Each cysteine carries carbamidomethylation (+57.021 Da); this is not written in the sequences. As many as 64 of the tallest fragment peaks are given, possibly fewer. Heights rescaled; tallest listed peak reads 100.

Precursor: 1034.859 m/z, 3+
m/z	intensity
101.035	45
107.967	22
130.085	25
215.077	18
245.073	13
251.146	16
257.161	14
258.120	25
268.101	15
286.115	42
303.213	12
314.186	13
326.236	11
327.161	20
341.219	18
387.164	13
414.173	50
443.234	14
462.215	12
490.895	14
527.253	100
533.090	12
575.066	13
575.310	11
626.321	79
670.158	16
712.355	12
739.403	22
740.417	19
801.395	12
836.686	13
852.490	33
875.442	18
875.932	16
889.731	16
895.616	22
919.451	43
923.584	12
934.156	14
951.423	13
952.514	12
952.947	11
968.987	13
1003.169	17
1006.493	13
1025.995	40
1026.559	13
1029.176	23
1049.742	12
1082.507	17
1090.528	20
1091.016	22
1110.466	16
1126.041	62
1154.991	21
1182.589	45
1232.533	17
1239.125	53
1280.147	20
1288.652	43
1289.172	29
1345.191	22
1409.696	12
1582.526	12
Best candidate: [+43.0058]-GNAQLVLIAEDVSPEEIVMHLPELADEK (confidence 0.90)
Mods: carbamylation on the N-terminus
Share of listed intensity explained: 58%
Bonds covered: 15 of 27
Precursor neutral mass: 3101.555 Da
Order not fixed by the main ion series: D11-S13, P14-V18, M19-L21, P22-E23, A25-K28
Interpreted peaks:
462.215  y(4)
575.310  y(5)
801.395  y(7)
1182.589  y(10)
875.442  y(15)^2+
1025.995  y(18)^2+
1090.528  y(19)^2+
1126.041  y(20)^2+
1239.125  y(22)^2+
1288.652  y(23)^2+
1345.191  y(24)^2+
101.035  b(1)
215.077  b(2)
286.115  b(3)
414.173  b(4)
527.253  b(5)
626.321  b(6)
739.403  b(7)
852.490  b(8)
130.085  y(1)-NH3
1280.147  y(23)-NH3^2+
268.101  b(3)-H2O
258.120  a(3)
1029.176  p-NH3^3+
341.219  int(QLV)

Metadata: This one is from Haloferax mediterranei ATCC 33500. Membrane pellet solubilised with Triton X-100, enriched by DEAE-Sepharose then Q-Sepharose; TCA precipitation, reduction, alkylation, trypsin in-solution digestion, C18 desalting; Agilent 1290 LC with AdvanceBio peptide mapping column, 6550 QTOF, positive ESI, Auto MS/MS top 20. Sample details: strain: R-4 (ATCC 33500); material: membrane fraction (detergent micelles); genotype: wild type; treatment: anaerobic with 50 mM nitrate (denitrifying); time: 6 days anaerobic incubation; medium: 20% salt water with 0.5% yeast extract; extract: Triton X-100 solubilised membrane proteins; method: reversed-phase peptide LC, positive ESI QTOF, Auto MS/MS. Enzyme: trypsin. Acquired with CID fragmentation.